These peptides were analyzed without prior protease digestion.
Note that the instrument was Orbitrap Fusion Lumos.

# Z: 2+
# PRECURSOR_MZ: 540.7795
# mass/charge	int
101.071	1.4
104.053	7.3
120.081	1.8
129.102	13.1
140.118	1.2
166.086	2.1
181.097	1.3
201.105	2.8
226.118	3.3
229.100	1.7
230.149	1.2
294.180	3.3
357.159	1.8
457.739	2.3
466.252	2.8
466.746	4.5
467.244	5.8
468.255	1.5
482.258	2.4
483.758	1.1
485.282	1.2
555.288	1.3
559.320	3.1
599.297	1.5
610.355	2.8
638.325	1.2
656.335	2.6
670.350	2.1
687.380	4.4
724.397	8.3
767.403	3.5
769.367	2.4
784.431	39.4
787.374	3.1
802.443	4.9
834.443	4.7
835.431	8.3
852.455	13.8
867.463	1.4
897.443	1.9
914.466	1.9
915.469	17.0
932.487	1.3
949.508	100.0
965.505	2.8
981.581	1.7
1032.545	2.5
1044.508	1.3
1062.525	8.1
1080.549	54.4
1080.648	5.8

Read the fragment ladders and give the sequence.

Precursor at m/z 540.7795 and 2+, hence neutral mass 1079.544 Da.

From the C-terminus, the y series, with water plus one proton (19.018) as its origin:
y1 166.086: +147.068 = F
y2 294.180: +128.094 = K
y4 482.258: +188.078 = perhaps G + M, or S + T (order unknown)
y5 610.355: +128.097 = K
y6 724.397: +114.042 = N
y7 852.455: +128.058 = Q
y8 949.508: +97.053 = P
From the final y ion to the whole peptide (MH+): 131.04 = M

b ladder from the N-terminus, baseline proton = 1.007:
b2 229.100: +228.093 = perhaps D + L/I, or E + V, or M + P, or N + N (order unknown)
b3 357.159: +128.059 = Q
b5 599.297: +242.138 = perhaps E + L/I, or K + N (order unknown)
b7 787.374: +188.077 = perhaps G + M, or S + T (order unknown)
b8 915.469: +128.095 = K
Taking water and the last b ion from MH+ leaves 147.07 = F

Together the steps give MPQNK[188.077 Da]KF, with each open stretch written as its mass.

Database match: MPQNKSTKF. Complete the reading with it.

ST weighs 188.080, for the gap of 188.077.
Whole peptide: calculated 1079.543 Da, measured 1079.544.

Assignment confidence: firm, 99%
Fragment assignments:
- 101.071: immonium Q
- 104.053: immonium M
- 120.081: immonium F
- 166.086: y1
- 201.105: a2
- 226.118: internal PQ
- 229.100: b2
- 230.149: internal TK
- 294.180: y2
- 357.159: b3
- 466.252: y8-H2O 2+
- 466.746: y8-NH3 2+
- 468.255: internal PQNK
- 482.258: y4
- 555.288: internal PQNKS
- 599.297: b5
- 610.355: y5
- 656.335: internal PQNKST
- 724.397: y6
- 769.367: b7-H2O
- 787.374: b7
- 834.443: y7-H2O
- 835.431: y7-NH3
- 852.455: y7
- 915.469: b8
- 932.487: y8-NH3
- 949.508: y8
- 1080.549: p